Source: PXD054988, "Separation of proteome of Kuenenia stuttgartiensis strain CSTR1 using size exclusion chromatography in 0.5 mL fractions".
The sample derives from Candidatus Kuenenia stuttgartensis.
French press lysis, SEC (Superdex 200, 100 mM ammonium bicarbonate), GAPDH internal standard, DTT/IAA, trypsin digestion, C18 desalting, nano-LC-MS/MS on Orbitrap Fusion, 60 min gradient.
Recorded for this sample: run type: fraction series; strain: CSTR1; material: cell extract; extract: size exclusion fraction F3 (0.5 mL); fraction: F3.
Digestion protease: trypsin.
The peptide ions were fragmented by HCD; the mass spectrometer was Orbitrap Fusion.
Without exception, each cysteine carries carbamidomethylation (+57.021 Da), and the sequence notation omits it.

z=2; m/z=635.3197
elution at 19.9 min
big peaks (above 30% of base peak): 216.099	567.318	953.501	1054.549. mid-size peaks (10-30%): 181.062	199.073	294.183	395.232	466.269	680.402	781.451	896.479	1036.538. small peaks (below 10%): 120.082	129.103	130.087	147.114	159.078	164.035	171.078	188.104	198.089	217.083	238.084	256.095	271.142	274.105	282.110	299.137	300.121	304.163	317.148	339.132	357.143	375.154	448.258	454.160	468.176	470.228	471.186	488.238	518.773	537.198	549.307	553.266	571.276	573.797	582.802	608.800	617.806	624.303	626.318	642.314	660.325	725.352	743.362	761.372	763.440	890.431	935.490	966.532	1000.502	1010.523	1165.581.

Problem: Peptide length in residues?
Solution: 12 residues long.

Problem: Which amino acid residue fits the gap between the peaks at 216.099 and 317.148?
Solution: Difference 101.049, in line with threonine (T) (residue mass 101.048).

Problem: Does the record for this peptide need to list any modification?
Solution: No modifications to list.

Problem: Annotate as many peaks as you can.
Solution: 147.114 is y1 +K, 294.183 is y2 +F, 395.232 is y3 +T, 466.269 is y4 +A, 567.318 is y5 +T, 680.402 is y6 +I, 781.451 is y7 +T, 896.479 is y8 +D, 953.501 is y9 +G, 1054.549 is y10 +T, 216.099 is b2 +SQ, 317.148 is b3 +T, 129.103 is y1-H2O, 130.087 is y1-NH3, 448.258 is y4-H2O, 549.307 is y5-H2O, 763.440 is y7-H2O, 935.490 is y9-H2O, 1036.538 is y10-H2O, 518.773 is y10-H2O++, 1165.581 is y11-NH3, 582.802 is y11-H2O++, 198.089 is b2-H2O, 199.073 is b2-NH3, 299.137 is b3-H2O, 300.121 is b3-NH3, 357.143 is b4-NH3, 471.186 is b5-H2O, 188.104 is a2, 626.318 is precursor-H2O++, 159.078 is internal TG, 217.083 is internal DT, 256.095 is internal TGD-H2O, 274.105 is internal TGD, 375.154 is internal TGDT, 120.082 is Imm-F

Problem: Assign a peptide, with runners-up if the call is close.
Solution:
#1 SQTGDTITATFK, 0.99